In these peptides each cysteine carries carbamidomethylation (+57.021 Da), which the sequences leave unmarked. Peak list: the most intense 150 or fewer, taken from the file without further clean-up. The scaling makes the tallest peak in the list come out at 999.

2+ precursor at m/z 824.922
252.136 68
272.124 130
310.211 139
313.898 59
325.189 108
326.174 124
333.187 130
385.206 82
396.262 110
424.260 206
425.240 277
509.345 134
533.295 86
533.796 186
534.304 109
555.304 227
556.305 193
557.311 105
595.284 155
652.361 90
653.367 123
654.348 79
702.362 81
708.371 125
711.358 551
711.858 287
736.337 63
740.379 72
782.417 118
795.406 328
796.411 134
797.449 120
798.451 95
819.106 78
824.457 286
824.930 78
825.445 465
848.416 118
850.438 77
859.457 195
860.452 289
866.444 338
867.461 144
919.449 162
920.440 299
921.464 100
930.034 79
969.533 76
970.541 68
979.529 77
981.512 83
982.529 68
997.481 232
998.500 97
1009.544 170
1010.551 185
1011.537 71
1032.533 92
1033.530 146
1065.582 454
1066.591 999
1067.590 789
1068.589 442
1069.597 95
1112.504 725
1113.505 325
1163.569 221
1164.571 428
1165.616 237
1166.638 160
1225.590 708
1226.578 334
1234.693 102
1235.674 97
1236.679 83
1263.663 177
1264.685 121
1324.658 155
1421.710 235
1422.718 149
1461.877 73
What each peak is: int(LPV) 310.211 | b4 325.189 | y3 333.187 | a5 396.262 | b5 424.260 | int(PVID) 425.240 | y5 595.284 | b7 652.361 | y13-H2O++ 702.362 | y6 708.371 | y13++ 711.358 | y13++ isotope 711.858 | y7 795.406 | y7 isotope 796.411 | y8-H2O 848.416 | y8 866.444 | y9 997.481 | y10 1112.504 | y10 isotope 1113.505 | y11 1225.590 | y12 1324.658 | y13 1421.710 | y13 isotope 1422.718
Candidate: GGLPVIDMASLFDASR [0.99]
Mods: none; Elemental formula: C72H117N19O23S; Theoretical neutral mass: 1647.8290 Da; Intensity explained: 35%; Bonds covered: 10 of 15; From protein: 2-oxoglutarate-dependent ethylene/succinate-forming enzyme (MXAN_0088, Q1DG52); Protein positions: 9-24; Neutral mass: 1647.829 Da
Looks chimeric with: EAALVMIADAVEASTR, 2+, precursor 823.92. Ions: b3 272.124 | b4 385.206 | y9 919.449 | y10 1032.533 | y11 1163.569

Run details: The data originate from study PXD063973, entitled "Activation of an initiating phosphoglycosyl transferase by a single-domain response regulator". Source species: Myxococcus xanthus DK 1622. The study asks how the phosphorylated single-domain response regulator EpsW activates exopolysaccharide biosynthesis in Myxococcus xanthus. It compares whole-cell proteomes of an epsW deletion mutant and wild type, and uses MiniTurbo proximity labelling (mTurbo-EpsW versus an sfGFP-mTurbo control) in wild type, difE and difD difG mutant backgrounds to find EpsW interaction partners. The enzyme used for digestion was trypsin. Fragmentation was carried out by HCD, with Orbitrap Exploris 480 as the instrument.